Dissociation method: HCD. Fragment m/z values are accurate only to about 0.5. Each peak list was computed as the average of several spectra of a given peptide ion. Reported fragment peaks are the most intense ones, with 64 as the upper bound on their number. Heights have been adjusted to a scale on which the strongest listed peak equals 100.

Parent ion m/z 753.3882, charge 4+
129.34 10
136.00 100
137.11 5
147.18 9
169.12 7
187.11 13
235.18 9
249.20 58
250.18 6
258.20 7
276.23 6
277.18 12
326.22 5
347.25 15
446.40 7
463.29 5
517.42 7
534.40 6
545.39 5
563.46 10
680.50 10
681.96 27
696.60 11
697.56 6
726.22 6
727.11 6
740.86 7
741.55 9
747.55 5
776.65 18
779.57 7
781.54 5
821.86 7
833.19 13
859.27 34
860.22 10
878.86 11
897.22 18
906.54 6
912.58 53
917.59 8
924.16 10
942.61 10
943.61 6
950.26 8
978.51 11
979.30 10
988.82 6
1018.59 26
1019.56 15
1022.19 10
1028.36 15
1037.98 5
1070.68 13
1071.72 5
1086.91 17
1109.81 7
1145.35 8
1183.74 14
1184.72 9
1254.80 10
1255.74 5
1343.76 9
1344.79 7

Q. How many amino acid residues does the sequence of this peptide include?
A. Number of residues: 28.

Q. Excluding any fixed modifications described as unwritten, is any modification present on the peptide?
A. Nope.

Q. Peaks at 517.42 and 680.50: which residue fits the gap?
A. They sit 163.08 apart, and that matches tyrosine (Y) (residue mass 163.06).

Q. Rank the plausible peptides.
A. YLTGLGPHPVGSDPLDHAIQYVYAVAEK (very strong)

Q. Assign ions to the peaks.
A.
| m/z | ion |
|---|---|
| 136.00 | immonium Y |
| 147.18 | y1+ |
| 249.20 | a2+ |
| 258.20 | y2-H2O+ |
| 276.23 | y2+ |
| 277.18 | b2+ |
| 347.25 | y3+ |
| 446.40 | y4+ |
| 517.42 | y5+ |
| 680.50 | y6+ |
| 696.60 | b14++ or y12++ |
| 779.57 | y7+ |
| 821.86 | y23+++ |
| 859.27 | y15++ |
| 878.86 | y25+++ or b17++ |
| 912.58 | y26+++ or b26+++ |
| 942.61 | y8+ |
| 943.61 | y8+ iso1 |
| 988.82 | y18++ |
| 1018.59 | b10-NH3+ |
| 1019.56 | b10-NH3+ iso1 |
| 1037.98 | y19++ |
| 1070.68 | y9+ |
| 1071.72 | y9+ iso1 |
| 1086.91 | y20++ |
| 1183.74 | y10+ |
| 1184.72 | y10+ iso1 |
| 1254.80 | y11+ |
| 1255.74 | y11+ iso1 |

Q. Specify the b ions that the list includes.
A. b2.